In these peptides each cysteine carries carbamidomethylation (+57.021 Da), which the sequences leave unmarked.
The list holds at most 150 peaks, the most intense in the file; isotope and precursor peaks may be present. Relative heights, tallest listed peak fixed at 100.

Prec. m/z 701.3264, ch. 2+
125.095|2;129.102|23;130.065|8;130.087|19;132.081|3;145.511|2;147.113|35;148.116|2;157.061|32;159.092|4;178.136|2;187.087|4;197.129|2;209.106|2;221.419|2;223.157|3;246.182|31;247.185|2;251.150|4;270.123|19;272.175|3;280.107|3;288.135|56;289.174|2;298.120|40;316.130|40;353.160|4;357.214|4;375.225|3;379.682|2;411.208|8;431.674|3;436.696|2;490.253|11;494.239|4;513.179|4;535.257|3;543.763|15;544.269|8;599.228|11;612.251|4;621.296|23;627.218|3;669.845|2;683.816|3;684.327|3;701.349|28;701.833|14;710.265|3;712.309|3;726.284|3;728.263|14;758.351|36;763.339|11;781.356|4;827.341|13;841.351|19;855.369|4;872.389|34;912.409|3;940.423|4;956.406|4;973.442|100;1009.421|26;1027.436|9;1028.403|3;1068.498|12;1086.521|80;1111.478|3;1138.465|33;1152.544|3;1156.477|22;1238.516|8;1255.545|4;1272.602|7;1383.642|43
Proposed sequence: EWLTNHMDEVK (0.99)
Elemental formula: C61H92N16O20S
Precursor neutral mass: 1400.638 Da
Fragment annotation:
m/z 147.113: y1
m/z 246.182: y2
m/z 375.225: y3
m/z 490.253: y4
m/z 621.296: y5
m/z 758.351: y6
m/z 379.682: y6 2+
m/z 872.389: y7
m/z 436.696: y7 2+
m/z 973.442: y8
m/z 1086.521: y9
m/z 543.763: y9 2+
m/z 1272.602: y10
m/z 316.130: b2
m/z 781.356: b6
m/z 912.409: b7
m/z 1027.436: b8
m/z 1156.477: b9
m/z 1255.545: b10
m/z 129.102: y1-H2O
m/z 130.087: y1-NH3
m/z 357.214: y3-H2O
m/z 855.369: y7-NH3
m/z 956.406: y8-NH3
m/z 1068.498: y9-H2O
m/z 535.257: y9-NH3 2+
m/z 298.120: b2-H2O
m/z 411.208: b3-H2O
m/z 763.339: b6-H2O
m/z 1009.421: b8-H2O
m/z 1138.465: b9-H2O
m/z 1238.516: b10-NH3
m/z 288.135: a2
m/z 353.160: internal TNH
m/z 513.179: internal HMDE
m/z 159.092: imm(W)
m/z 148.116: y1 iso1
m/z 247.185: y2 iso1
m/z 544.269: y9 2+ iso1

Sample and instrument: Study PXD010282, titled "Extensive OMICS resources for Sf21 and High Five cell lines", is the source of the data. Organisms in this study: Spodoptera frugiperda and Trichoplusia ni. Sample conditions: strain: High Five; material: cells; extract: tryptic peptides, high pH reversed-phase prefractionated; method: MaxQuant Andromeda peak list, HCD FTMS. For digestion, trypsin was used. Note that fragments of known charge are reported as if singly charged.